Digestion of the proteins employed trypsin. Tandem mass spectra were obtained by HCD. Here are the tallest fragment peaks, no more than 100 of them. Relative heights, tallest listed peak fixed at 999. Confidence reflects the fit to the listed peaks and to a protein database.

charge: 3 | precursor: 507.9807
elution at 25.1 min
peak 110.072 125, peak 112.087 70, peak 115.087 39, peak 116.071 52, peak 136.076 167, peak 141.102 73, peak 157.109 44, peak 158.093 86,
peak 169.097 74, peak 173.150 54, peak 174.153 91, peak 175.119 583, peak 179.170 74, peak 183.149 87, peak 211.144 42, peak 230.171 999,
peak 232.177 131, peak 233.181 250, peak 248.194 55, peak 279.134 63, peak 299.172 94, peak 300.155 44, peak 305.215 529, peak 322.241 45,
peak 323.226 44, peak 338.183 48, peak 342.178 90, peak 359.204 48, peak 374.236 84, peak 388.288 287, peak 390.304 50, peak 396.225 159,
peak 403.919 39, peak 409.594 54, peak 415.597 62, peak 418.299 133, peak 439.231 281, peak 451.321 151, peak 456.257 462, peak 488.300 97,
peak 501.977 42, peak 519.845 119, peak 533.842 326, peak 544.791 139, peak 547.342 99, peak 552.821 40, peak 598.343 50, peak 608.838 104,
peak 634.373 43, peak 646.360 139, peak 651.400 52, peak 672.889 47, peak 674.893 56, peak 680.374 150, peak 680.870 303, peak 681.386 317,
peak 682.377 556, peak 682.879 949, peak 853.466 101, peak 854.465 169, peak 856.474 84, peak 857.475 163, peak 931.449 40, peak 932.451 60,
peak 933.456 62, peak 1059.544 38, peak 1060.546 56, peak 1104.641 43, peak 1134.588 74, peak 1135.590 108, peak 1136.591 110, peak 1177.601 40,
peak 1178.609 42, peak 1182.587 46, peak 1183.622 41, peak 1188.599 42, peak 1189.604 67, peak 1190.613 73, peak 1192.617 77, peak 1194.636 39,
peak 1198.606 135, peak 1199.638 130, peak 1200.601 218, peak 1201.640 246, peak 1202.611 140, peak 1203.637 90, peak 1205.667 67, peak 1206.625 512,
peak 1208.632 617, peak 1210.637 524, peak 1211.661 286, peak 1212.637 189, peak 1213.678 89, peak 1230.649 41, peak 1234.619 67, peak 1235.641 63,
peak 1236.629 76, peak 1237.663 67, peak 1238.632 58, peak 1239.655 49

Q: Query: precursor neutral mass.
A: Take the m/z, subtract 1.00728, multiply what remains by 3, and you get 1520.920 Da.

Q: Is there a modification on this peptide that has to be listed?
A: Yes, the peptide bears a TMTpro tag on the N-terminus and a TMTpro tag on K4.

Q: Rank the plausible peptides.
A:
#1 [TMTpro]-LESK[TMTpro]PPSR, 99%

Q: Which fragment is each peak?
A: y1+ 175.12, y3+ 359.20, y4+ 456.26, y6++ 488.30, y7+ 1104.64, y7++ 552.82, b1+ 418.30, b2+ 547.34, b3+ 634.37, b4++ 533.84, y1-H2O+ 157.11, y1-NH3+ 158.09, y3-NH3+ 342.18, y4-NH3+ 439.23, a1+ 390.30, precursor-H2O+++ 501.98, immonium R-NH3 112.09, intact tag 305.22

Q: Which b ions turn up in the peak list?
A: b1, b2, b3 and b4.

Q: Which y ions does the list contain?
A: y1, y3, y4, y6 and y7.

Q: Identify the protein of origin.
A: ATP-dependent RNA helicase DHX30 (DHX30, Q7L2E3, Homo sapiens), residues 521 to 528.

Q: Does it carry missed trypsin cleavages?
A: Missed cleavages: none.